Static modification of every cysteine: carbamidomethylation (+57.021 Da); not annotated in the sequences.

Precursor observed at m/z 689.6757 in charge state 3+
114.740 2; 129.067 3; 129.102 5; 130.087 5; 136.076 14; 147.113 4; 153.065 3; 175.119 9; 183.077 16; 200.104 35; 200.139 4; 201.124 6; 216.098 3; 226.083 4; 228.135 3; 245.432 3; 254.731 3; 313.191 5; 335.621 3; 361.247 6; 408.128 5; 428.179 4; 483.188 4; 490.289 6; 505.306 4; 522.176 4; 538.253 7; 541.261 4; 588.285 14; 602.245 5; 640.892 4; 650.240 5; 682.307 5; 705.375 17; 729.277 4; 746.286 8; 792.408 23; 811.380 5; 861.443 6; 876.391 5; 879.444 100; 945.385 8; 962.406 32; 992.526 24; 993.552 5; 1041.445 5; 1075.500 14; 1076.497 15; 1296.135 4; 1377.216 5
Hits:
1. AQLQM[Oxidation]MENLISSSQETIK - 0.95
2. AQLQMM[Oxidation]ENLISSSQETIK - 0.05
The doubt is over which residue is modified.
Mods: oxidation on M5
Formula: C85H147N23O32S2
Monoisotopic mass: 2066.0024 Da
Error: +1.4 ppm
Share of listed intensity explained: 73%
Cleavages seen: 11 of 17
Neutral mass: 2066.005 Da
Explained peaks under the best match: 129.10 = y1-H2O, 130.09 = y1-NH3, 147.11 = y1, 183.08 = b2-NH3, 200.10 = b2, 200.14 = internal NL-CO, 201.12 = internal IS, 216.10 = internal SQ, 228.14 = internal NL, 313.19 = b3, 361.25 = y3, 408.13 = internal M[Oxidation]ME, 490.29 = y4, 588.29 = b5, 705.38 = y6, 792.41 = y7, 861.44 = y8-H2O, 879.44 = y8, 945.39 = b8-NH3, 962.41 = b8, 992.53 = y9, 1075.50 = b9, 1076.50 = b9 13C

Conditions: Sample organism: Homo sapiens. Digestion of the proteins employed trypsin. Precursor fragmentation: HCD.